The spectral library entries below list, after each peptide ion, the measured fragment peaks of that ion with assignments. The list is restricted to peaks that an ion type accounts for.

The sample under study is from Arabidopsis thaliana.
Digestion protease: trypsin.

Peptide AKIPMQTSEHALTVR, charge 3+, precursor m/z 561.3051
175.12 ... 0.191 y1
183.11 ... 0.174 b2-NH3
200.14 ... 0.513 b2
295.21 ... 0.254 b3-H2O
313.22 ... 0.365 b3
357.16 ... 0.046 PMQ internal
375.23 ... 0.076 y3
488.32 ... 0.069 y4
636.82 ... 0.075 y11++
685.35 ... 1.000 y12++
696.41 ... 0.212 y6
825.45 ... 0.098 y7
912.49 ... 0.252 y8
1013.53 ... 0.581 y9
1141.59 ... 0.462 y10
1272.62 ... 0.068 y11
Assignment confidence: 99%

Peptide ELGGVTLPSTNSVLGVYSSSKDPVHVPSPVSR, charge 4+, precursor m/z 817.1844
197.13 ... 0.057 PV internal
215.14 ... 0.123 a2
225.12 ... 0.048 b2-H2O
282.14 ... 0.043 b3-H2O
315.16 ... 0.038 GGVT internal
339.16 ... 0.074 b4-H2O
428.25 ... 0.077 a5
456.24 ... 0.040 b5
537.80 ... 0.081 y10++
539.28 ... 0.099 b6-H2O
642.36 ... 0.532 y6
652.37 ... 0.060 b7-H2O
670.38 ... 0.055 b7
741.43 ... 0.103 y7
789.91 ... 0.089 y15++
866.11 ... 1.000 y25+++
871.44 ... 0.171 y16++
878.48 ... 0.102 y8
903.81 ... 0.113 y26+++
920.97 ... 0.060 y17++
949.49 ... 0.323 y18++
1006.03 ... 0.267 y19++
1055.56 ... 0.089 y20++
1074.60 ... 0.211 y10
1099.08 ... 0.092 y21++
1189.63 ... 0.057 y11
1250.14 ... 0.098 y24++
1298.67 ... 0.403 y25++
Assignment confidence: 99%

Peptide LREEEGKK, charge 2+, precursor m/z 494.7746
147.11 ... 0.269 y1
186.12 ... 0.107 GK internal
253.17 ... 0.113 b2-NH3
270.19 ... 0.027 b2
275.21 ... 0.036 y2
332.23 ... 0.099 y3
382.21 ... 0.022 b3-NH3
461.27 ... 0.020 y4
485.77 ... 0.267 precursor-H2O++
500.28 ... 0.032 a4
528.28 ... 0.158 b4
629.33 ... 0.116 a5
657.32 ... 0.394 b5
686.35 ... 0.051 a6
714.34 ... 0.383 b6
719.35 ... 0.089 y6
842.44 ... 1.000 b7
Assignment confidence: 99%

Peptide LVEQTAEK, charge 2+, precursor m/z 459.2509
147.11 ... 0.103 y1
155.08 ... 0.022 TA-H2O internal
173.09 ... 0.028 TA internal
185.16 ... 0.556 a2
213.16 ... 0.106 b2
258.11 ... 0.019 EQ internal
258.14 ... 0.060 y2-H2O
276.16 ... 0.036 y2
347.19 ... 0.060 y3
448.24 ... 0.178 y4
450.74 ... 0.052 precursor-NH3++
558.29 ... 0.034 y5-H2O
576.30 ... 0.049 y5
687.34 ... 0.242 y6-H2O
705.34 ... 1.000 y6
804.41 ... 0.405 y7
Assignment confidence: 99%